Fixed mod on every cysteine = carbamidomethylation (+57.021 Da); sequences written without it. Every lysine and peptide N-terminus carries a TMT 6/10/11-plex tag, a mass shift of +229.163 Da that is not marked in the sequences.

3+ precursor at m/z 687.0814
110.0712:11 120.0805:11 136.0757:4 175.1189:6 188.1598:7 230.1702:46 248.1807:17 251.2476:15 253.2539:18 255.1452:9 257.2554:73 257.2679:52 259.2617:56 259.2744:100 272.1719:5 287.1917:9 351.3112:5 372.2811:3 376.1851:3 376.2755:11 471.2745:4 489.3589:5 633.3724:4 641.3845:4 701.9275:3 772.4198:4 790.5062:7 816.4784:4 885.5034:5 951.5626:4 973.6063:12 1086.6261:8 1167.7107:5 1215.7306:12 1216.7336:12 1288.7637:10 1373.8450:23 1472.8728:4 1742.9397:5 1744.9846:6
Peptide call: GISEKPAFLATLTPR
P(correct): 85%
Mods: only the fixed ones
Calculated mass: 2058.2243 Da
Mass error: -0.9 ppm
Share of listed intensity explained: 21%
Backbone bonds with an ion: 6 of 14
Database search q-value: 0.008
Neutral mass: 2058.222 Da
Order taken from the database: I2-K5, P6-F8, L9-A10, T11-T13
Assignments:
* 230.1702 = tag ion
* 973.6063 = b5
* 120.0805 = Imm-F
* 1288.7637 = b8
* 255.1452 = y2-NH3
* 287.1917 = b1
* 1086.6261 = y10
* 175.1189 = y1
* 272.1719 = y2
* 1472.8728 = b10
* 372.2811 = a2

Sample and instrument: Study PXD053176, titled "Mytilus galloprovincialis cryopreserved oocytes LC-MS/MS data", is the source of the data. This sample is of Mytilus galloprovincialis origin. The sample: material: oocytes; multiplexed conditions: seawater control, DMSO 1.5 M, ethylene glycol 1.5 M, each cryoprotectant with flash freezing or monitored slow freezing; fraction: 8. Proteolysis was carried out with trypsin. MS instrument: LTQ Orbitrap Elite.